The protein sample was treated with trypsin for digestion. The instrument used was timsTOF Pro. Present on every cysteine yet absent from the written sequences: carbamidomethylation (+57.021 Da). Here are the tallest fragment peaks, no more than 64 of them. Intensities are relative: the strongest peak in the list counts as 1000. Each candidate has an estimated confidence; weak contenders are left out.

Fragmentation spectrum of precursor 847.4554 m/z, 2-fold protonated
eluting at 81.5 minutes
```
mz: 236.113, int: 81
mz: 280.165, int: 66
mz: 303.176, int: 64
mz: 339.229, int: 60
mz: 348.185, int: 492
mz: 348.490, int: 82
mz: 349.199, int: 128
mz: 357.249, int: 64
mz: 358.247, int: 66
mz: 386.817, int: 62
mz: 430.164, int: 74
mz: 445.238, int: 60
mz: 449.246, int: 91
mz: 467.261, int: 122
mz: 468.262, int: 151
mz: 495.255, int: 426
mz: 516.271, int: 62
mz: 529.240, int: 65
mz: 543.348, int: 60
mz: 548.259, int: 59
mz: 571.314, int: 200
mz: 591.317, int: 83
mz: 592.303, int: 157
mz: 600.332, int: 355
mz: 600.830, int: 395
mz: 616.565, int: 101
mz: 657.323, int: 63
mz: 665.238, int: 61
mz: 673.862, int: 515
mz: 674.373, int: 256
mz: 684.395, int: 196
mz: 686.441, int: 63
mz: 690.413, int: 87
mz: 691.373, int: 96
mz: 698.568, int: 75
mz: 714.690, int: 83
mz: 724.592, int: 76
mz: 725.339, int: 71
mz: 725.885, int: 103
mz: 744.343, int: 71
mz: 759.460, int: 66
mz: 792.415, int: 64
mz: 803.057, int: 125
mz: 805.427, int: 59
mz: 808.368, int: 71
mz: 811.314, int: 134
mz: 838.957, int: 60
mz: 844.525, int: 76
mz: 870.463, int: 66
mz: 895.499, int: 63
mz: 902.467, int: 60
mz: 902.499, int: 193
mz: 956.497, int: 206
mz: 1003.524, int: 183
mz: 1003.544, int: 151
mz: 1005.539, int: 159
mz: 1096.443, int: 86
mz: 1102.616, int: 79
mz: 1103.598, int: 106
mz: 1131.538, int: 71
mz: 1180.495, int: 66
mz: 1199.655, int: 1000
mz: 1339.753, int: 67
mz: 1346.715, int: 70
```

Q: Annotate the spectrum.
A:
- b_3, 348.185
- y_3, 357.249
- internal FPVT, 445.238
- a_4, 467.261
- b_4, 495.255
- y_5, 543.348
- y_11-H2O++, 591.317
- b_5, 592.303
- y_11++, 600.332
- y_11++ iso1, 600.830
- y_12++, 673.862
- y_6, 690.413
- b_6, 691.373
- b_7, 792.415
- y_7, 805.427
- p-NH3++, 838.957
- y_8, 902.499
- y_9, 1003.544
- y_10, 1102.616
- y_11, 1199.655
- y_12, 1346.715

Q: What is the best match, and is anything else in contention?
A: SFLFPVTPDFSVLPK
Reliability: 0.99
Could also be: n/a

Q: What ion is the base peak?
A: The peak at m/z 1199.655 belongs to y_11, i.e. the last 11 residues (PVTPDFSVLPK), charge 1+.